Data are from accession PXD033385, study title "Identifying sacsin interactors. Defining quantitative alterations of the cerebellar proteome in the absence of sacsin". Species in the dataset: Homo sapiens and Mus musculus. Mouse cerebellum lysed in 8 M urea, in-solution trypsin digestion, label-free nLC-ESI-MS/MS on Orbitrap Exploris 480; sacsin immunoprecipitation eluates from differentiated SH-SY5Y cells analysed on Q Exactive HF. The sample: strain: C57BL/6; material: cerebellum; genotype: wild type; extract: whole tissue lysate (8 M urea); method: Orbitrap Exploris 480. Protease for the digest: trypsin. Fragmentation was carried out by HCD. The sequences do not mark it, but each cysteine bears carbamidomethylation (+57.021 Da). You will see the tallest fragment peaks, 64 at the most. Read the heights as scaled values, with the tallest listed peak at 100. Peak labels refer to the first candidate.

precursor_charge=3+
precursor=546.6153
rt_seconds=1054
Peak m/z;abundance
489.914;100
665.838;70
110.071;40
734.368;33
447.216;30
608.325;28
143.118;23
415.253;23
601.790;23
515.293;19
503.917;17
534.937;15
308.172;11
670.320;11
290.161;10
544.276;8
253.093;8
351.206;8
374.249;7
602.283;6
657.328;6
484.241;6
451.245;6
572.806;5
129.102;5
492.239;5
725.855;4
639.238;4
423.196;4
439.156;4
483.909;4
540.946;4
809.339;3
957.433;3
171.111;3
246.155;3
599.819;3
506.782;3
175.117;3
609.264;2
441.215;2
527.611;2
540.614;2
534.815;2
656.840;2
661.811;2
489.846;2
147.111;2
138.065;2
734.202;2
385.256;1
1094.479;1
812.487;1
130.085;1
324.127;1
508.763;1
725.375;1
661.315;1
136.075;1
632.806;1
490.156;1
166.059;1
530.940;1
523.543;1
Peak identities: y1 at 147.111; y3 at 374.249; y7^2 at 415.253; y9^2 at 515.293; y10^2 at 572.806; y11^2 at 608.325; y12^2 at 665.838; y13^2 at 734.368; y13^3 at 489.914; y14^3 at 527.611; b2 at 171.111; b3 at 308.172; b4 at 423.196; b6 at 609.264; b8 at 809.339; b12^2 at 632.806; y1-H2O at 129.102; y1-NH3 at 130.085; y9-NH3^2 at 506.782; y11-NH3^2 at 599.819; y12-H2O^2 at 656.840; y12-NH3^2 at 657.328; y13-NH3^2 at 725.855; b3-H2O at 290.161; a2 at 143.118; precursor-H2O^3 at 540.614; precursor-NH3^3 at 540.946; internal-HD at 253.093; internal-HDA at 324.127; internal-HDAD at 439.156; Imm-H at 110.071
Best candidate: GIHDADAEARVEARK, high
Chemical formula: C67H112N24O24 | Precursor mass error: -2.5 ppm | Explained intensity: 71% | Cleavages seen: 9 of 14 | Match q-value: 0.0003 | Order not fixed by the main ion series: A7-E8, A9-E12, A13-R14